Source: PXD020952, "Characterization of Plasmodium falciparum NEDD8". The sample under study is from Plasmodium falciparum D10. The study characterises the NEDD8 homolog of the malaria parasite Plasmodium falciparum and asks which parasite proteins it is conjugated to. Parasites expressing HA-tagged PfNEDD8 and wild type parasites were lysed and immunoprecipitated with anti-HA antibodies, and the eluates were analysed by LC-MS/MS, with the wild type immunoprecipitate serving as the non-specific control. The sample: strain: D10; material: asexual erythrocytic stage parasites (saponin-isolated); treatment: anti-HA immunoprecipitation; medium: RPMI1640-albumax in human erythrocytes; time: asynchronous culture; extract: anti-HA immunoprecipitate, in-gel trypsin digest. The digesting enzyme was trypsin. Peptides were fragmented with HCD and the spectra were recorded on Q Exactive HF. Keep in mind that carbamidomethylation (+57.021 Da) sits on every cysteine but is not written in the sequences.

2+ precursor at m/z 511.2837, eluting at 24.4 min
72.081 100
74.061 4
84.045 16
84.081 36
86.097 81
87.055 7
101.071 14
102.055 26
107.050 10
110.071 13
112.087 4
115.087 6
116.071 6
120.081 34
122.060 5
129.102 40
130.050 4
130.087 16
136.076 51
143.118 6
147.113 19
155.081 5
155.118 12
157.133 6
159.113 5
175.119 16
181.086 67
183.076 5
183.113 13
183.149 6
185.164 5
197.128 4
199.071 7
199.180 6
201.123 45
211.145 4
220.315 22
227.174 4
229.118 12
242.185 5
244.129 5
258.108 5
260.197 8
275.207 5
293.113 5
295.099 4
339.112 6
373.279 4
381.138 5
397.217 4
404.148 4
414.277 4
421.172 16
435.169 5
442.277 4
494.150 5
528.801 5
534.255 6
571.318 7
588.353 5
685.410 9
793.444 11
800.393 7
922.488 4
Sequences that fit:
* VEYEQIIK | 0.98
Theoretical neutral mass: 1020.5492 Da
Bond coverage: 5 of 7
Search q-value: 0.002
Assigned peaks: y1 (147.113), y2 (260.197), y3 (373.279), y6 (793.444), y7 (922.488), b2 (229.118), y1-H2O (129.102), y1-NH3 (130.087), y2-H2O (242.185), a2 (201.123), int YEQ (421.172), int YEQI (534.255), imm V (72.081), imm E-H2O (84.045), imm K-NH3 (84.081), imm L/I (86.097), imm Q (101.071), imm E (102.055), imm Y (136.076)